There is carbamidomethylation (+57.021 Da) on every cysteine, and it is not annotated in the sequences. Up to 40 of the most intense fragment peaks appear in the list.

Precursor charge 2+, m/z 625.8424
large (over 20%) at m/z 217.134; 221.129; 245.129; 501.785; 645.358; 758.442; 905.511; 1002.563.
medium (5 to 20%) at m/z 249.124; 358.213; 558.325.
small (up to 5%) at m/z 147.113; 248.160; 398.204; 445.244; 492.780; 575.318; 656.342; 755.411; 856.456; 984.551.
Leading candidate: TFPFLSPNVTK
Match confidence: high, 99%
Mods: none
Error: -0.3 ppm
Bond coverage: 8 of 10
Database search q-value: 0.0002
Protein: Large ribosomal subunit protein bL19 (rplS, Q3ZZA7)
Location: 86-96
Species: Dehalococcoides mccartyi
Identified fragments: 501.785 y_9^2 | 1002.563 y_9 | 758.442 y_7 | 221.129 a_2 | 645.358 y_6 | 905.511 y_8 | 217.134 FP-28 internal | 245.129 FP internal | 558.325 y_5 | 249.124 b_2 | 358.213 PFL internal | 248.160 y_2 | 445.244 PFLS internal | 147.113 y_1 | 492.780 y_9-18^2 | 398.204 SPNV internal | 656.342 PFLSPN internal | 575.318 y_10^2 | 984.551 y_9-18

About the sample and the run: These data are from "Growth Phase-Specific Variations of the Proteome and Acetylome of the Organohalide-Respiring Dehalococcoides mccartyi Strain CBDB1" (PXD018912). The sample was obtained from Dehalococcoides mccartyi CBDB1. Urea lysis with freeze/thaw and sonication, DTT/IAA, trypsin digestion, C18 desalting; acetyl-lysine peptides enriched with PTMScan antibody beads; nanoLC C18 100 min gradient, Orbitrap Fusion or Q Exactive HF, HCD data-dependent acquisition. Conditions of this sample: strain: CBDB1; material: cells; medium: carbonate-buffered synthetic medium with acetate, hydrogen and 1,2,3-trichlorobenzene. Peptides were generated by digestion with trypsin.